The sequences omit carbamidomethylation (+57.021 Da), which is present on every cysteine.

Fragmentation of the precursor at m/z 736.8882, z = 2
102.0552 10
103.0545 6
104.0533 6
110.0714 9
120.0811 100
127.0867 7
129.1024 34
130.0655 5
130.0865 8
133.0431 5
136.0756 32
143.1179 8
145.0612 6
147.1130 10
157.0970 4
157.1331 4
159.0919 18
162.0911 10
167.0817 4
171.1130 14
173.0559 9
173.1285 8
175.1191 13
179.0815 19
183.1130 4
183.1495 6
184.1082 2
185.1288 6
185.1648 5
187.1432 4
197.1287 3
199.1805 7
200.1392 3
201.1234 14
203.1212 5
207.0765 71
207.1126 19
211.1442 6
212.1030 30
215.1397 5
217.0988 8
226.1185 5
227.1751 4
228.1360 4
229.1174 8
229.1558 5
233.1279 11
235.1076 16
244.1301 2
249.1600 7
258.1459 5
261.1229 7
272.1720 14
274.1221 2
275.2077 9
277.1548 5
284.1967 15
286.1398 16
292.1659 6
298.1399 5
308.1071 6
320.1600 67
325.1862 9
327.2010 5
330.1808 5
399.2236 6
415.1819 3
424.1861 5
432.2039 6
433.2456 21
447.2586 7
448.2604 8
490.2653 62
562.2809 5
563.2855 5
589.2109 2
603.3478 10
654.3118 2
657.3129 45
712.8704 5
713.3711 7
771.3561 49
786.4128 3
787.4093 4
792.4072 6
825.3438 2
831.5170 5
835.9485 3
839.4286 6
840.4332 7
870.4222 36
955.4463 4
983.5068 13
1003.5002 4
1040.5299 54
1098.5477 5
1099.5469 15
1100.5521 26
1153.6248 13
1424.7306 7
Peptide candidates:
* [Carbamyl]-YIIGLVNPQCPR, 90%
Monoisotopic mass: 1471.7606 Da
Backbone bonds with an ion: 10 of 11
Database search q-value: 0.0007
Protein: Uncharacterized protein (NEMVEDRAFT_v1g237598, A7SYK6)
Protein's organism: Nematostella vectensis
Precursor neutral mass: 1471.762 Da
Order not fixed by the main ion series: P8-Q9
Marked peaks: {"imm C(cam)": 133.0431, "imm Y": 136.0756, "internal-IG-28": 143.1179, "internal-IG": 171.1130, "y1": 175.1191, "a1": 179.0815, "internal-NP-28": 184.1082, "internal-II-28": 199.1805, "b1": 207.0765, "internal-NP": 212.1030, "internal-PQ": 226.1185, "internal-II": 227.1751, "y2": 272.1720, "internal-IIG": 284.1967, "a2": 292.1659, "b2": 320.1600, "internal-LVN": 327.2010, "y3": 432.2039, "b3": 433.2456, "b4": 490.2653, "b5": 603.3478, "y5": 657.3129, "y6": 771.3561, "y7": 870.4222, "y8": 983.5068, "y9": 1040.5299, "y10": 1153.6248}

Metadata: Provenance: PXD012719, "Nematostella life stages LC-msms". The sample originates from Nematostella vectensis. Digestion protease: trypsin. Instrument used: Q Exactive. Fragmentation used: HCD.